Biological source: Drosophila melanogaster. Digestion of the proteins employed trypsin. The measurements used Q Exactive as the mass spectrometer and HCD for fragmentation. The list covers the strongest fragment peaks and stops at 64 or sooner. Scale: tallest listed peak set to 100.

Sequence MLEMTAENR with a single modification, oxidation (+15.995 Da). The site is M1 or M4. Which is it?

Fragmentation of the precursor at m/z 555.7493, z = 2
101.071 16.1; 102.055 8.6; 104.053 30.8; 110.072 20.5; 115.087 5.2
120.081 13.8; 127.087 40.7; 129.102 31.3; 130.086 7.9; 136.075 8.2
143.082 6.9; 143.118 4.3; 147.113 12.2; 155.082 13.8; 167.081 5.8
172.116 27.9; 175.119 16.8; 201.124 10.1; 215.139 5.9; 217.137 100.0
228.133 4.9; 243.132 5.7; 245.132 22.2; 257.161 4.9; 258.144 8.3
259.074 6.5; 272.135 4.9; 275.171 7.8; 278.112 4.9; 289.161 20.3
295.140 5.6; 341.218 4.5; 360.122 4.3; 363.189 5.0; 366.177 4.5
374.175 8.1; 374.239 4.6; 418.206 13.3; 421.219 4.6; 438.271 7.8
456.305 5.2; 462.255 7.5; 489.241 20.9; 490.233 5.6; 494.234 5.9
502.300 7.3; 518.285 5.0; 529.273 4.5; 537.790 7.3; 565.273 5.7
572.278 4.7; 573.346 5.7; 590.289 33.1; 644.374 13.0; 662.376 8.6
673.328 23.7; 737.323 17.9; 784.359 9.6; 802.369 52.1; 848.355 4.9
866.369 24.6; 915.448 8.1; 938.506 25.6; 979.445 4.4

Compatible with b2 at 245.132, y6 at 737.323 and y7 at 866.369: M4. Not compatible: M1. Modified at M4: MLEM(ox)TAENR.

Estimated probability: 0.99
Explained peaks:
175.119,y1
289.161,y2
418.206,y3
489.241,y4
590.289,y5
737.323,y6
866.369,y7
979.445,y8
490.233,y8^2
245.132,b2
374.175,b3
272.135,y2-17
572.278,y5-18
673.328,y6-64
802.369,y7-64
848.355,y7-18
915.448,y8-64
217.137,a2
102.055,imm(E)
104.053,imm(M)